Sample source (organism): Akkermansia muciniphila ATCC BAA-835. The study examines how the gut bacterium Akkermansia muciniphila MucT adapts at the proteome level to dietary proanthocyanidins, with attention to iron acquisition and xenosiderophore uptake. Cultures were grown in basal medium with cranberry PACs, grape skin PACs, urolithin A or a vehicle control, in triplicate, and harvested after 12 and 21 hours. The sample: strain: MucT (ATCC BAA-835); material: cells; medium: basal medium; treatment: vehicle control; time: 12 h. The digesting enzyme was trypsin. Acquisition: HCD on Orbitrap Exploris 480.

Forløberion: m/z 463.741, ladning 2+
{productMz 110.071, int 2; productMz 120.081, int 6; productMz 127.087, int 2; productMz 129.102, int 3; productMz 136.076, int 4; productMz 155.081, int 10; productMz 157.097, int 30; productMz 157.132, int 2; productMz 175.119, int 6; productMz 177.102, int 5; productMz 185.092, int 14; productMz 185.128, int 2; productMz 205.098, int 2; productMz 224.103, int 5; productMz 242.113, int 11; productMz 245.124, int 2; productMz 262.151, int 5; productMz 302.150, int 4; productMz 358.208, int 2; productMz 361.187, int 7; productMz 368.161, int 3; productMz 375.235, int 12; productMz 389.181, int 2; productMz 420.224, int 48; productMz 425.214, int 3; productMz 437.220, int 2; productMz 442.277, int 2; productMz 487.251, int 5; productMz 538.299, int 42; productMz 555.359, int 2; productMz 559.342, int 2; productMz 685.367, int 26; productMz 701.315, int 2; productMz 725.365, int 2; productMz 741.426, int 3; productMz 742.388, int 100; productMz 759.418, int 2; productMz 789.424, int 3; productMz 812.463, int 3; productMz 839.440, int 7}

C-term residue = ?
Arginine, written R.

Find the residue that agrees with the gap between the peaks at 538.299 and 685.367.
The gap equals 147.068 and corresponds to phenylalanine (F), which has a residue mass of 147.068.

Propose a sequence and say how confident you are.
SPGFYLSR, almost certain

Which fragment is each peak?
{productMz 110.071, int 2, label n/a; productMz 120.081, int 6, label Imm-F; productMz 127.087, int 2, label PG-CO internal; productMz 129.102, int 3, label n/a; productMz 136.076, int 4, label Imm-Y; productMz 155.081, int 10, label PG internal; productMz 157.097, int 30, label a2; productMz 157.132, int 2, label n/a; productMz 175.119, int 6, label y1; productMz 177.102, int 5, label GF-CO internal; productMz 185.092, int 14, label b2; productMz 185.128, int 2, label n/a; productMz 205.098, int 2, label GF internal; productMz 224.103, int 5, label b3-H2O; productMz 242.113, int 11, label b3; productMz 245.124, int 2, label y2-NH3; productMz 262.151, int 5, label y2; productMz 302.150, int 4, label PGF internal; productMz 358.208, int 2, label y3-NH3; productMz 361.187, int 7, label a4; productMz 368.161, int 3, label GFY internal; productMz 375.235, int 12, label y3; productMz 389.181, int 2, label b4; productMz 420.224, int 48, label y7++; productMz 425.214, int 3, label n/a; productMz 437.220, int 2, label n/a; productMz 442.277, int 2, label n/a; productMz 487.251, int 5, label n/a; productMz 538.299, int 42, label y4; productMz 555.359, int 2, label n/a; productMz 559.342, int 2, label n/a; productMz 685.367, int 26, label y5; productMz 701.315, int 2, label n/a; productMz 725.365, int 2, label y6-NH3; productMz 741.426, int 3, label n/a; productMz 742.388, int 100, label y6; productMz 759.418, int 2, label n/a; productMz 789.424, int 3, label n/a; productMz 812.463, int 3, label n/a; productMz 839.440, int 7, label y7}

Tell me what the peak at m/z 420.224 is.
The m/z 420.224 peak is y7++, meaning the last 7 residues (PGFYLSR), charge 2+.

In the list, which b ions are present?
b2, b3 and b4.

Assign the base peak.
You are looking at y6 at m/z 742.388, which corresponds to the last 6 residues (GFYLSR), charge 1+.

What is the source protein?
LysM domain-containing protein (Amuc_0977, B2UQS4), residues 209 to 216.